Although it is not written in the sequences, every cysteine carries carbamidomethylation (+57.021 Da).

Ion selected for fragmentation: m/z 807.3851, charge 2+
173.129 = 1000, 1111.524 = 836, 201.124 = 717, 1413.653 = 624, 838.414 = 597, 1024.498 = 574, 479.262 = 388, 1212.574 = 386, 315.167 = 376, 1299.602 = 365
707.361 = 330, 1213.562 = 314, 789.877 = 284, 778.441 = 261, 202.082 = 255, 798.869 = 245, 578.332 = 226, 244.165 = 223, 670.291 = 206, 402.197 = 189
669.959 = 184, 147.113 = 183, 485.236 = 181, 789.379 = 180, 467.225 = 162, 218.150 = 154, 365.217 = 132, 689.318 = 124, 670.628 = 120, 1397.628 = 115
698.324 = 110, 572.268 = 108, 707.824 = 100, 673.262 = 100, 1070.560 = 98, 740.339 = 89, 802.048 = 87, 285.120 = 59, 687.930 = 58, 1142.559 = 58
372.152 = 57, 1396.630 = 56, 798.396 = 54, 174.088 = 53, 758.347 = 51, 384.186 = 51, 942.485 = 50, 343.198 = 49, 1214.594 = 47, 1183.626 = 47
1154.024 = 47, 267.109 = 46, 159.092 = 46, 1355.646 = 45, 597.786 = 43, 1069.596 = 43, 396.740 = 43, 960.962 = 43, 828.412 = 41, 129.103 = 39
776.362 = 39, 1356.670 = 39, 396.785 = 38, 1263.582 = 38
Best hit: TVNSTSWMEVNFAK (99%)
Monoisotopic mass: 1612.7555 Da
Share of listed intensity explained: 67%
Protein: Interleukin-31 receptor subunit alpha (IL31RA, Q8NI17)
Residues: 164-177
Species: Homo sapiens
Stretches of unproven order: T1-V2, M8-E9
Identified fragments: y(1)-H2O+ (129.103) | y(1)+ (147.113) | immonium W (159.092) | a(2)+ (173.129) | internal NS-CO (174.088) | b(2)+ (201.124) | internal NS (202.082) | y(2)+ (218.150) | b(3)+ (315.167) | y(3)+ (365.217) | b(4)-H2O+ (384.186) | b(4)+ (402.197) | y(4)+ (479.262) | b(5)-H2O+ (485.236) | b(6)-H2O+ (572.268) | y(5)+ (578.332) | y(10)-H2O++ (597.786) | y(12)-H2O++ (698.324) | b(7)-H2O+ (758.347) | b(7)+ (776.362) | prec-NH3++ (798.869) | y(7)+ (838.414) | y(8)+ (1024.498) | y(9)+ (1111.524) | y(10)+ (1212.574) | y(11)+ (1299.602) | b(12)+ (1396.630) | y(12)+ (1413.653)

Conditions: Organism(s): Homo sapiens. Peptides were produced with trypsin as the protease. Fragmentation type: HCD.